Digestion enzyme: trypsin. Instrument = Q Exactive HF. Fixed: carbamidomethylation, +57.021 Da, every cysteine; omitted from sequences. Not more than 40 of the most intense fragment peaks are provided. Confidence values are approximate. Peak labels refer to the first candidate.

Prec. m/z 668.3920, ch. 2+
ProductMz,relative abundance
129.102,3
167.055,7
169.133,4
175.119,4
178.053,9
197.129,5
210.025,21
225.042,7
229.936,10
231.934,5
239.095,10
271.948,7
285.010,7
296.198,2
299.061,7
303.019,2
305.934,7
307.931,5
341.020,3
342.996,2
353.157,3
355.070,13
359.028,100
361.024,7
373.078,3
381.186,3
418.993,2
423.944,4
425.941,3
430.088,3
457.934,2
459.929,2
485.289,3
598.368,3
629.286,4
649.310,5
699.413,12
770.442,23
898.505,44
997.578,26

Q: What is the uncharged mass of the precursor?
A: 1334.769 Da [(m/z − 1.00728) × 2].

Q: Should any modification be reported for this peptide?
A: None to report.

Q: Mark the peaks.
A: 175.119: y1 | 485.289: y5 | 598.368: y6 | 699.413: y7 | 770.442: y8 | 898.505: y9 | 997.578: y10 | 296.198: int PVV

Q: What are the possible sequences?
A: AAPVVQATLAPAAR (confident, 99%)

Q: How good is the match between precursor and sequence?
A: Theory gives m/z 668.3908; the error is then +1.8 ppm.

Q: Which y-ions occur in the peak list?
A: y1, y5, y6, y7, y8, y9 and y10.